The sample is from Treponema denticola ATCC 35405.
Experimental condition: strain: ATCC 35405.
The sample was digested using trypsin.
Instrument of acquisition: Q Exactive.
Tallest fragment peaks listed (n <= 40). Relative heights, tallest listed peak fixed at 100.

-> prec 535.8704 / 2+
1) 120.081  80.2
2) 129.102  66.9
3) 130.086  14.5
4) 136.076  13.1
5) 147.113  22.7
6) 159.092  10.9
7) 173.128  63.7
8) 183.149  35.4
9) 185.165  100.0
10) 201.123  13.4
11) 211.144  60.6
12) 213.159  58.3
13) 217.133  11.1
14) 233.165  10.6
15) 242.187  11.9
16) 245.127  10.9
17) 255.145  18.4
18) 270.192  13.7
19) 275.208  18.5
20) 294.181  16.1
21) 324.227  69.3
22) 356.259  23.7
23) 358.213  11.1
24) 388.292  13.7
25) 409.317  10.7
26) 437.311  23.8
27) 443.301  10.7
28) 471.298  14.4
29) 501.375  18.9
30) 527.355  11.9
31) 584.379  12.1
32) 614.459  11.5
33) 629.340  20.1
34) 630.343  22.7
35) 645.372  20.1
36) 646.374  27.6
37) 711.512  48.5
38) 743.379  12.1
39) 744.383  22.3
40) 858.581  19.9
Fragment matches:
y1 +K: 147.113
y2 +K: 275.208
y3 +L: 388.292
y4 +L: 501.375
y5 +L: 614.459
y6 +P: 711.512
y6^2+: 356.259
y7 +F: 858.581
b2 +VL: 213.159
y1-H2O: 129.102
y1-NH3: 130.086
a2: 185.165
prec-NH3^2+: 527.355
int. PL-CO: 183.149
int. PL: 211.144
int. FP-CO: 217.133
int. LK: 242.187
int. FP: 245.127
int. PLL: 324.227
int. LFP: 358.213
int. PLLL: 437.311
int. LFPL: 471.298
immonium F: 120.081
Candidate sequences:
1. VLFPLLLKK | 99%
Mass error: -0.1 ppm
Share of listed intensity explained: 70%
Backbone bonds with an ion: 7 of 8
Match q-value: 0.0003
From protein: Tryptophanase (tnaA, Q73R41)
Residues: 106-114
Residues the ladder does not order: V1-L2